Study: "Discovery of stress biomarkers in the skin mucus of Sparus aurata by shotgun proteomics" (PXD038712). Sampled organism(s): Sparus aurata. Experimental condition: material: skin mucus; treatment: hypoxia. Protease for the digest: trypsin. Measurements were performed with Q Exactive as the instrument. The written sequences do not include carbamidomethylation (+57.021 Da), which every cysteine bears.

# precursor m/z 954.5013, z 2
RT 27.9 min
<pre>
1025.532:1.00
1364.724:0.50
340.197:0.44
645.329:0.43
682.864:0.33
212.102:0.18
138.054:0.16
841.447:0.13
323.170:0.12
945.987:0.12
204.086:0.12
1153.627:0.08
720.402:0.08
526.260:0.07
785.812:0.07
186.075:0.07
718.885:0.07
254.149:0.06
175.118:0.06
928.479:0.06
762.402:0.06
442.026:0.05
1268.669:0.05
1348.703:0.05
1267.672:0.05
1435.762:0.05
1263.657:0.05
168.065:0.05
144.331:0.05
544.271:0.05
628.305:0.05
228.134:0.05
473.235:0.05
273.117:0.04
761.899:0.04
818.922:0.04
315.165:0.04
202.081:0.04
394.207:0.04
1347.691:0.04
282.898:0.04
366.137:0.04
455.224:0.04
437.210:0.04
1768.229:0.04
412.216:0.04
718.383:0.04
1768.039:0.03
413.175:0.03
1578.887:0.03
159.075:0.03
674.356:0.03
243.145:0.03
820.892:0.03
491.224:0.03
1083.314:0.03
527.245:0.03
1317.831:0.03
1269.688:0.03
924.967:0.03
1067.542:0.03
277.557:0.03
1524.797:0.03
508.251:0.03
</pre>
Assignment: ASLNSAPNKPSPVPTNTGR
Match confidence: 99%
Formula: C80H134N26O28; Matched intensity: 76%; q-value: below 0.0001; Organism: Sparus aurata; Stretches of unproven order: A1-S2, P12-V13, P14-G18
Fragment annotation:
<pre>
1025.532:1.00 (y(10))
1364.724:0.50 (y(13))
340.197:0.44 (PNK internal)
645.329:0.43 (y(6))
682.864:0.33 (y(13)^2)
212.102:0.18 (PN internal)
138.054:0.16 (?)
841.447:0.13 (y(8))
323.170:0.12 (?)
945.987:0.12 (p-NH3^2)
204.086:0.12 (?)
1153.627:0.08 (y(11))
720.402:0.08 (?)
526.260:0.07 (b(6)-H2O)
785.812:0.07 (?)
186.075:0.07 (?)
718.885:0.07 (?)
254.149:0.06 (b(3)-H2O)
175.118:0.06 (y(1))
928.479:0.06 (y(9))
762.402:0.06 (y(15)^2 M+1)
442.026:0.05 (?)
1268.669:0.05 (y(12) M+1)
1348.703:0.05 (y(13)-NH3 M+1)
1267.672:0.05 (y(12))
1435.762:0.05 (y(14))
1263.657:0.05 (b(13))
168.065:0.05 (?)
144.331:0.05 (?)
544.271:0.05 (b(6))
628.305:0.05 (y(6)-NH3)
228.134:0.05 (LN internal)
473.235:0.05 (b(5))
273.117:0.04 (NSA internal)
761.899:0.04 (y(15)^2)
818.922:0.04 (y(16)^2)
315.165:0.04 (SLN internal)
202.081:0.04 (NS internal)
394.207:0.04 (?)
1347.691:0.04 (y(13)-NH3)
282.898:0.04 (?)
366.137:0.04 (?)
455.224:0.04 (b(5)-H2O)
437.210:0.04 (?)
1768.229:0.04 (?)
412.216:0.04 (VPTN internal)
718.383:0.04 (y(14)^2)
1768.039:0.03 (?)
413.175:0.03 (?)
1578.887:0.03 (?)
159.075:0.03 (b(2))
674.356:0.03 (y(13)-NH3^2)
243.145:0.03 (NK internal)
820.892:0.03 (?)
491.224:0.03 (?)
1083.314:0.03 (?)
527.245:0.03 (b(6)-NH3)
1317.831:0.03 (?)
1269.688:0.03 (?)
924.967:0.03 (?)
1067.542:0.03 (b(11))
277.557:0.03 (?)
1524.797:0.03 (?)
508.251:0.03 (?)
</pre>